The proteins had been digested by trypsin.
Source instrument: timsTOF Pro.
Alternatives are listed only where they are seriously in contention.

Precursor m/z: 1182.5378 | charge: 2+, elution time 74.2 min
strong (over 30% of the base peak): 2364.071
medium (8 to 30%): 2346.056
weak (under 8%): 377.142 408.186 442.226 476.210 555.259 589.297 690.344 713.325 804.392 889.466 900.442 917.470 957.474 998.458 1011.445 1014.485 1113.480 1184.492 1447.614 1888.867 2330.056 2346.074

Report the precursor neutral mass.
2363.061 Da; that is (m/z − 1.00728) times 2.

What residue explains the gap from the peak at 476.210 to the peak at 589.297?
The two peaks differ by 113.087; this matches leucine or isoleucine (L/I), residue mass 113.084.

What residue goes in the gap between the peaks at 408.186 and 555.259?
Peak-to-peak difference 147.073; matches phenylalanine (F), residue mass 147.068.

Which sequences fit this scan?
1) FNDVITNLGGGYDPSTGTFTC[+57.0215]K - confident

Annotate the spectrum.
377.142 b3, 408.186 y3, 442.226 internal NDVI, 476.210 b4, 555.259 y4, 589.297 b5, 690.344 b6, 713.325 y6, 804.392 b7, 900.442 b8-NH3, 917.470 b8, 957.474 b9-NH3, 998.458 y9, 1014.485 b10-NH3, 1113.480 y10, 1447.614 y14, 1888.867 y18, 2364.071 parent

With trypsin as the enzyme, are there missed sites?
Zero missed sites.

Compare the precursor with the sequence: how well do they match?
From the calculated m/z, 1182.5443, an error of -5.5 ppm follows.

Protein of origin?
Complement C1q-like protein 4 (c1ql1, A0A6P6ITE2, Carassius auratus), residues 155 to 176.